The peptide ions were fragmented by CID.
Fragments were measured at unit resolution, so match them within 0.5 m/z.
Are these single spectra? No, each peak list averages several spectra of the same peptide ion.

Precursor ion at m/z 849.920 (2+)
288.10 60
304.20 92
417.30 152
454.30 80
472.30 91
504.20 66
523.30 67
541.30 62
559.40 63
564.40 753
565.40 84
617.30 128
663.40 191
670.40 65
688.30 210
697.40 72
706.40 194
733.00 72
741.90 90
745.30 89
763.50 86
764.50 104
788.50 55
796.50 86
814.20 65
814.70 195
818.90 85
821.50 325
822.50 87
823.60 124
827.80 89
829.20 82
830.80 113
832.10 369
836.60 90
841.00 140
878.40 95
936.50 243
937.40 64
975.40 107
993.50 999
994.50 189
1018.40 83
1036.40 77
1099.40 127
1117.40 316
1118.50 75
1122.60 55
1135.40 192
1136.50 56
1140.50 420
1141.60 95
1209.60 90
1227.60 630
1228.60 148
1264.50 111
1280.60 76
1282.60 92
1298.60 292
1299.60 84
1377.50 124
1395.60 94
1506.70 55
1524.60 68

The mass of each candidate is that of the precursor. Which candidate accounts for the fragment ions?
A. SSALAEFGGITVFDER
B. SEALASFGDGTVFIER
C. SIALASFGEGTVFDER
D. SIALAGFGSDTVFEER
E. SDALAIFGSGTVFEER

SEALASFGDGTVFIER, labeled B. b and y ions matched: 11 for A, 23 for B, 5 for C, 3 for D and 4 for E.

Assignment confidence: firm, 99%
Annotation:
288.10 b3
304.20 y2
417.30 y3
454.30 b5-H2O
472.30 b5
541.30 b6-H2O
559.40 b6
564.40 y4
565.40 y4+i
663.40 y5
688.30 b7-H2O
697.40 y13-H2O²⁺
706.40 b7
733.00 y14-H2O²⁺
741.90 y14²⁺
745.30 b8-H2O
763.50 b8
764.50 y6
821.50 y7
822.50 y7+i
841.00 precursor-H2O²⁺
878.40 b9
936.50 y8
937.40 y8+i
993.50 y9
994.50 y9+i
1018.40 b11-H2O
1036.40 b11
1122.60 y10-H2O
1135.40 b12
1136.50 b12+i
1140.50 y10
1141.60 y10+i
1209.60 y11-H2O
1227.60 y11
1228.60 y11+i
1280.60 y12-H2O
1282.60 b13
1298.60 y12
1299.60 y12+i
1395.60 b14
1506.70 b15-H2O
1524.60 b15